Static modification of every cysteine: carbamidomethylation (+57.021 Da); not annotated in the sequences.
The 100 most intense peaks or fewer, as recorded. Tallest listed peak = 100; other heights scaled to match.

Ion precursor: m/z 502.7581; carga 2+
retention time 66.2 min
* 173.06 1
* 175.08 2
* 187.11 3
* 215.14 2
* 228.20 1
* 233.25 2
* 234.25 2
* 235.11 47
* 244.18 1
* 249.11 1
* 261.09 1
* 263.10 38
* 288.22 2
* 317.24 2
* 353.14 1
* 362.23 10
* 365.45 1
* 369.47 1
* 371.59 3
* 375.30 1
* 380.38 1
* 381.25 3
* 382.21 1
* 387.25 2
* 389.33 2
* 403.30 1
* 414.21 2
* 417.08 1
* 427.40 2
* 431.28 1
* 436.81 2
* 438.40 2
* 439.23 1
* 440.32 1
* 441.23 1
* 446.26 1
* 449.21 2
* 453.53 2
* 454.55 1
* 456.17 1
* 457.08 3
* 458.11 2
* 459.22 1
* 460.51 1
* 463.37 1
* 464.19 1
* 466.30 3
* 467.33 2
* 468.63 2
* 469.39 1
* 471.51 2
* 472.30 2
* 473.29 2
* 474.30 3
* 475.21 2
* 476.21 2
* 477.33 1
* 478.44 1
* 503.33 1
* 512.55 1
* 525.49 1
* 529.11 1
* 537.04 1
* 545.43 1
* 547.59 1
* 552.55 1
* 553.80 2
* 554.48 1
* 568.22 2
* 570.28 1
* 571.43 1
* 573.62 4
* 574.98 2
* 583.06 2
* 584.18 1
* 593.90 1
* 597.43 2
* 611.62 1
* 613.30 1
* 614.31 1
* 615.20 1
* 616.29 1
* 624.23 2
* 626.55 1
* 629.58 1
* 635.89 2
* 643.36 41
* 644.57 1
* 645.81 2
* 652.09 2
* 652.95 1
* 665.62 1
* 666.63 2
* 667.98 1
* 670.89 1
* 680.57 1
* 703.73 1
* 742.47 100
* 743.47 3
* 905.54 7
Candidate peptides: {"VYVFDFSK": 0.99}
PTMs: none
Mass error: +0.2 ppm
Bonds covered: 4 of 7
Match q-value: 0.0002
Observed mass: 1003.502 Da
Order not fixed by the main ion series: F4-D5, F6-K8
Marked peaks: 235.11 = a2 | 263.10 = b2 | 362.23 = b3 | 381.25 = y3 | 624.23 = b5 | 643.36 = y5 | 742.47 = y6 | 905.54 = y7

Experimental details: Organism(s): Ovis aries. The study examines how chronic oral bisphenol S exposure (0 or 50 µg/kg/day) affects the granulosa cell proteome of ewes on restricted or well-fed diets, in a 2x2 design with 4 pooled biological replicates per group. Recorded for this sample: strain: Ile-de-France; material: granulosa cells from preovulatory follicles; fraction: gel band 1. The proteins underwent trypsin digestion. Source instrument: LTQ Orbitrap Velos. Fragment tolerance: 0.5 m/z.